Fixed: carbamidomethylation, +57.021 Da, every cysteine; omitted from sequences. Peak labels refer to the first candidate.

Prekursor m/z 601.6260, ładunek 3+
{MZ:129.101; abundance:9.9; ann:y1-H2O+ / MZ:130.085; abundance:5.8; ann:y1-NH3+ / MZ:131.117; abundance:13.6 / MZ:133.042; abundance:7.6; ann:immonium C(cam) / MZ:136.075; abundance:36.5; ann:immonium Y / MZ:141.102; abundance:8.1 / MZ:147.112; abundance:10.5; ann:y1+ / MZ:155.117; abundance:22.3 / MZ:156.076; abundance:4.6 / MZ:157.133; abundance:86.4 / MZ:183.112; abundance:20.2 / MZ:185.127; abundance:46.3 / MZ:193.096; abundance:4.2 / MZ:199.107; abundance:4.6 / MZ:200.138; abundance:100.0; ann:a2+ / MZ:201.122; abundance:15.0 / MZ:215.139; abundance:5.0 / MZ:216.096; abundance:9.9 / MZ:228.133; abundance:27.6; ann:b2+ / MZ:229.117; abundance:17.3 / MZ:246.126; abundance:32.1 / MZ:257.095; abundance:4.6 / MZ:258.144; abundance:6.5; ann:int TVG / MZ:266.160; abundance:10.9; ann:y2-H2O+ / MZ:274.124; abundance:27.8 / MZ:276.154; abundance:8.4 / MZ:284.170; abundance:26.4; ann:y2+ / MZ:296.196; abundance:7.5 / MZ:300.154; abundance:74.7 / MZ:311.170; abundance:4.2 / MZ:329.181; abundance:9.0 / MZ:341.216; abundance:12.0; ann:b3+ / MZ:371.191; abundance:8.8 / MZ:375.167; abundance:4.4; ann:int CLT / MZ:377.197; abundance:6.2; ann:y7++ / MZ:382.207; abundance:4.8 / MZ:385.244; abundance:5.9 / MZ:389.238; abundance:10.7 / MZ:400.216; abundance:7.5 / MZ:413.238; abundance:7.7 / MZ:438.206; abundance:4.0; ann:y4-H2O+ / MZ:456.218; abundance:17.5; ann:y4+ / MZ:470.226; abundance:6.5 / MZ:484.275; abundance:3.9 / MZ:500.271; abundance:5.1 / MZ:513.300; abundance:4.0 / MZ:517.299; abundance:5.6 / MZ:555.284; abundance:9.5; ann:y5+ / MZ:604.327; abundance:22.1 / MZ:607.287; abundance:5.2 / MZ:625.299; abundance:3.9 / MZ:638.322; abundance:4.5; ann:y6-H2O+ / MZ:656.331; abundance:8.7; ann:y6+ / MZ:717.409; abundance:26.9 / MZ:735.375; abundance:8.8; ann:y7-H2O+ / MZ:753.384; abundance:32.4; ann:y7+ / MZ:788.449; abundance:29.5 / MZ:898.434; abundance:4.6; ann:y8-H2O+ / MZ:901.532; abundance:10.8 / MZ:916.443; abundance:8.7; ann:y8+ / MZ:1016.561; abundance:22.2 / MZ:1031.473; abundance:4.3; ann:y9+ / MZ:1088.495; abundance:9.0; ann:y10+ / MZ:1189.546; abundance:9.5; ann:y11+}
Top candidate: NILCLTGDYPTVGDHK, 0.99
Modifications: only the fixed ones; Elemental formula: C78H123N21O26S; Intensity explained: 38%; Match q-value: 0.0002; Protein match: Methylenetetrahydrofolate reductase (metF, A0A0K2G846); Observed mass: 1801.856 Da
Probable co-eluting peptide: ALDLALSQIEK/2 at m/z 600.84, with b2+ (185.127), y2+ (276.154), b3+ (300.154), y3+ (389.238), b4+ (413.238), b5+ (484.275), y4+ (517.299), y5+ (604.327), y6+ (717.409), y7+ (788.449), y8+ (901.532), y9+ (1016.561)

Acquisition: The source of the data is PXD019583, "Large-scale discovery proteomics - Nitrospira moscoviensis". The sample originates from Nitrospira moscoviensis. Conditions of this sample: run type: fraction series; strain: M-1; genome: NZ_CP011801.1; material: cells; medium: NOB mineral salts medium with nitrite; setting: membrane bioreactor, steady state; extract: soluble protein fraction, high pH reversed-phase fractionated; fraction: high pH fraction 5. The protein sample was treated with trypsin for digestion. Run on Q Exactive.